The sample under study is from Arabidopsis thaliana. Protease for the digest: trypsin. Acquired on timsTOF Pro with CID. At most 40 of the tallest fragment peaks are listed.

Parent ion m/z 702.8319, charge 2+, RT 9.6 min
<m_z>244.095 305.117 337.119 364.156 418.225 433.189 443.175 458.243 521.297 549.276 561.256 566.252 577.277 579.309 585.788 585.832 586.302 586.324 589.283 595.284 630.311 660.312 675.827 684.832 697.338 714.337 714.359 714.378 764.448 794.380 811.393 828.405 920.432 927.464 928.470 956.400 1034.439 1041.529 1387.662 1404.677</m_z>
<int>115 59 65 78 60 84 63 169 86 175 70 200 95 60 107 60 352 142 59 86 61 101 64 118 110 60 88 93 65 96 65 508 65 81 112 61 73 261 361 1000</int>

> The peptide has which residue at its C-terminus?
Lysine [K].

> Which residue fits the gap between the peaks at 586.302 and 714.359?
The interval measures 128.057 and matches glutamine (Q), residue mass 128.059.

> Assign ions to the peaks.
y4 (458.243) | y5 (586.302) | y6 (714.359) | y7 (828.405) | y8 (927.464) | y9 (1041.529) | y10 2+ (585.788) | b3 (364.156) | b5 (577.277) | y6-NH3 (697.338) | a5 (549.276) | p (1404.677)

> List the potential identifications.
SFENVNQQHSSK
Estimated probability: 0.99
Not ruled out: none in contention